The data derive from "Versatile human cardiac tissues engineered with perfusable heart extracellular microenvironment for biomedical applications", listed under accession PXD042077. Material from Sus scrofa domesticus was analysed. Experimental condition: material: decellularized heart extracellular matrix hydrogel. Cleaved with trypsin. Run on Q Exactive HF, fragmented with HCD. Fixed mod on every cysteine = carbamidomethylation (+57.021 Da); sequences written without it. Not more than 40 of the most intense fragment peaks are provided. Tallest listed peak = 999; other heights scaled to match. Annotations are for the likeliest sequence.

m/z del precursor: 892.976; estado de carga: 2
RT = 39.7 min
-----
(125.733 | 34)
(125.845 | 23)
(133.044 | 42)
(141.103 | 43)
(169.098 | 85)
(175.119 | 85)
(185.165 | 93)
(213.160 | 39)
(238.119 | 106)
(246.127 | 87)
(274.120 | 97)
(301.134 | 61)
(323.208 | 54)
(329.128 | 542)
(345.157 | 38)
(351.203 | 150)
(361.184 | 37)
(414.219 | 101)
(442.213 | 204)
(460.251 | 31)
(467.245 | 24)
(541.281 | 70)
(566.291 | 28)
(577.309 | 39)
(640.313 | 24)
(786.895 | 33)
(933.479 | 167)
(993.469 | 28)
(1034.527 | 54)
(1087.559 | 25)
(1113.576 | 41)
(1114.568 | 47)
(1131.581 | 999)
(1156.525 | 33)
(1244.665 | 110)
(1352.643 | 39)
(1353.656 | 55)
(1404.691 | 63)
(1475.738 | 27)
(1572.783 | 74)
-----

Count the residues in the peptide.
16 amino acid residues.

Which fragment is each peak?
y1 175.119; y3 361.184; y4 460.251; y8 933.479; y8(2+) 467.245; y9 1034.527; y10 1131.581; y10(2+) 566.291; y11 1244.665; y12 1404.691; y13 1475.738; y14 1572.783; y14(2+) 786.895; b2 213.160; b5 541.281; y10-H2O 1113.576; a2 185.165; int PA-CO 141.103; int PA 169.098; int PAC 329.128; int IPAC 442.213; int PACLPT 640.313; C(cam) immonium 133.044

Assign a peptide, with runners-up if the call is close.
{"VIPACLPTPNYVVADR": "99%"}
Further peaks fit a co-eluting peptide: SWASPVYTEADGTFPR [z=2] - b2 274.120; b3 345.157; y5 577.309; y9 993.469; y10 1156.525; y12 1352.643